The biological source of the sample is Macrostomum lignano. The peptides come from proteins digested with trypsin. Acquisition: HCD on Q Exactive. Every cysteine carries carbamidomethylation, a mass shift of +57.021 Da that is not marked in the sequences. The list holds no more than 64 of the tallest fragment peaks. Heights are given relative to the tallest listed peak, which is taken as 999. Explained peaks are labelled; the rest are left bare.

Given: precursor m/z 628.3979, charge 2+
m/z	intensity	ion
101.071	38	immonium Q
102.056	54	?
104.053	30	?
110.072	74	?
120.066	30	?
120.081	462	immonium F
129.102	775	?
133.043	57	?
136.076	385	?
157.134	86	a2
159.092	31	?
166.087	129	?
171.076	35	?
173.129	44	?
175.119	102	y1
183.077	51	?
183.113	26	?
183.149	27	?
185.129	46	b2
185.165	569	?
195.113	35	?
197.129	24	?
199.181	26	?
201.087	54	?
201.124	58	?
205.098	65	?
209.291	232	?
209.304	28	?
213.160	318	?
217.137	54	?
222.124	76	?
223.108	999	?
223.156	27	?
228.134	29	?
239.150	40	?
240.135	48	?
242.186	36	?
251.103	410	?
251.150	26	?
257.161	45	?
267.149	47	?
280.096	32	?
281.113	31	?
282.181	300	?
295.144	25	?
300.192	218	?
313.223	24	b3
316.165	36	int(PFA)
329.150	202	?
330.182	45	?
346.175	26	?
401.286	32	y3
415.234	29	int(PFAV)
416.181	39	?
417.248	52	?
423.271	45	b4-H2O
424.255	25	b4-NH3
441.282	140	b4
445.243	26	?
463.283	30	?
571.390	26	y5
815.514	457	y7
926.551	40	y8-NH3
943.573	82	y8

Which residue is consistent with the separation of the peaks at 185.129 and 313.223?
They sit 128.094 apart, and that matches lysine (K) (residue mass 128.095).

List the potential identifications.
ALKQPFAVLLR
Confidence in the match: high

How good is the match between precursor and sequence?
The calculated m/z comes out at 628.3979, for an error of 0.0 ppm.

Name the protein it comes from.
VWFD domain-containing protein (BOX15_Mlig008746g5, A0A267G4B8), residues 181 to 191; the same sequence is also encoded elsewhere (other genes: 2).